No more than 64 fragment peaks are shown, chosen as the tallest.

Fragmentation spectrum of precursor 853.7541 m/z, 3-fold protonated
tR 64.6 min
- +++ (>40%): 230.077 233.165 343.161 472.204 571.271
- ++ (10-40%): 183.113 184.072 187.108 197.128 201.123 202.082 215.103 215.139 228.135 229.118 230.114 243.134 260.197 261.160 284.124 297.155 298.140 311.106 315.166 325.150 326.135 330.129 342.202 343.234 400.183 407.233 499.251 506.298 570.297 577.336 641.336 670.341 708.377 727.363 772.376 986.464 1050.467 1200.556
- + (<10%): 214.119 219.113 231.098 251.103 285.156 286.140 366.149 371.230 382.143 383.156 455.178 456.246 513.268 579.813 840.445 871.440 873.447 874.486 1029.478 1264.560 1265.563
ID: NDIEVVGINDLIDVDYMAYM[+15.9949]LK
Probability correct: 99%
PTMs: oxidation on M20
Intensity explained: 77%
Cleavages seen: 14 of 21
Order taken from the database: N1-D2, N9-I12, D13-V14, D15-Y16, L21-K22
Annotated peaks:
* 260.197 = y2
* 407.233 = y3
* 570.297 = y4
* 641.336 = y5
* 772.376 = y6
* 1050.467 = y8
* 1264.560 = y10
* 230.077 = b2
* 343.161 = b3
* 472.204 = b4
* 571.271 = b5
* 670.341 = b6
* 727.363 = b7
* 840.445 = b8
* 343.234 = y3-CH4SO
* 506.298 = y4-CH4SO
* 577.336 = y5-CH4SO
* 708.377 = y6-CH4SO
* 871.440 = y7-CH4SO
* 986.464 = y8-CH4SO
* 1200.556 = y10-CH4SO
* 325.150 = b3-H2O
* 326.135 = b3-NH3
* 455.178 = b4-NH3
* 202.082 = a2
* 315.166 = a3
* 187.108 = internal DV-CO
* 201.123 = internal DI-CO
* 215.103 = internal DV
* 215.139 = internal IE-CO
* 228.135 = internal IN
* 229.118 = internal DI
* 243.134 = internal IE
* 285.156 = internal GIN
* 311.106 = internal YM[+15.9949]
* 330.129 = internal DVD
* 342.202 = internal IEV
* 366.149 = internal YMA
* 382.143 = internal AYM[+15.9949]
* 400.183 = internal GIND
* 456.246 = internal INDL
* 1265.563 = y10 iso1

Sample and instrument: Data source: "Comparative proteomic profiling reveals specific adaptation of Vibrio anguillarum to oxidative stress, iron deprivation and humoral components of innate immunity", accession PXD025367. Taxon: Vibrio anguillarum. The digestion used trypsin. Peptides were fragmented with HCD and the spectra were recorded on Q Exactive.